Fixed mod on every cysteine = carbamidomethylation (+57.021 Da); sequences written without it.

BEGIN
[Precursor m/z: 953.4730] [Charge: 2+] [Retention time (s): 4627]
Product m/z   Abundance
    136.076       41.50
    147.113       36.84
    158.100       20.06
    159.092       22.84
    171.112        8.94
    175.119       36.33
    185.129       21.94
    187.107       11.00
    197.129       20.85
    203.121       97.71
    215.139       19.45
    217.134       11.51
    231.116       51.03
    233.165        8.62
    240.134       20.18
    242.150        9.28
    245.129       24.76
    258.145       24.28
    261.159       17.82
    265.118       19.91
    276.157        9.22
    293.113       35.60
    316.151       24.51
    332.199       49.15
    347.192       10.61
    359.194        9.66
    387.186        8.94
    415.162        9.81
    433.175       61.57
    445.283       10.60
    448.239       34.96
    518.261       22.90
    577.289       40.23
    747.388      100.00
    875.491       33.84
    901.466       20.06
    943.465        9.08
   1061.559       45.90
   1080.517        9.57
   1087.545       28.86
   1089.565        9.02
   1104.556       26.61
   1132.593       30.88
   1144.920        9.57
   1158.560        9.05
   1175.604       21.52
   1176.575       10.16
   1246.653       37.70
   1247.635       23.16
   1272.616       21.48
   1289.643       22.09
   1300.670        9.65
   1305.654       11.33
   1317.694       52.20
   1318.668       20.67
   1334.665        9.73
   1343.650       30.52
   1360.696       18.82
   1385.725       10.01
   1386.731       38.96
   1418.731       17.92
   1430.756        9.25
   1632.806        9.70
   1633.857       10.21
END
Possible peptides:
- MVSDIANAWK(+43.01)GLETAEK	80%
Peak labels:
m/z 147.11: y(1)
m/z 159.09: immonium W
m/z 171.11: internal GL
m/z 185.13: internal IA
m/z 187.11: internal VS
m/z 203.12: a(2)
m/z 231.12: b(2)
m/z 258.15: y(2)-H2O
m/z 276.16: y(2)
m/z 316.15: internal SDI
m/z 347.19: y(3)
m/z 387.19: internal SDIA
m/z 415.16: b(4)-H2O
m/z 433.18: b(4)
m/z 448.24: y(4)
m/z 577.29: y(5)
m/z 747.39: y(7)
m/z 901.47: y(8)-NH3
m/z 1087.55: y(9)-NH3
m/z 1104.56: y(9)
m/z 1175.60: y(10)
m/z 1272.62: y(11)-NH3
m/z 1289.64: y(11)
m/z 1343.65: y(12)-NH3
m/z 1360.70: y(12)

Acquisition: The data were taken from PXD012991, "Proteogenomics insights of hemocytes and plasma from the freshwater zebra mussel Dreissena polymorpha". Organism of origin: Dreissena polymorpha. The digesting enzyme was trypsin. Instrument: Q Exactive.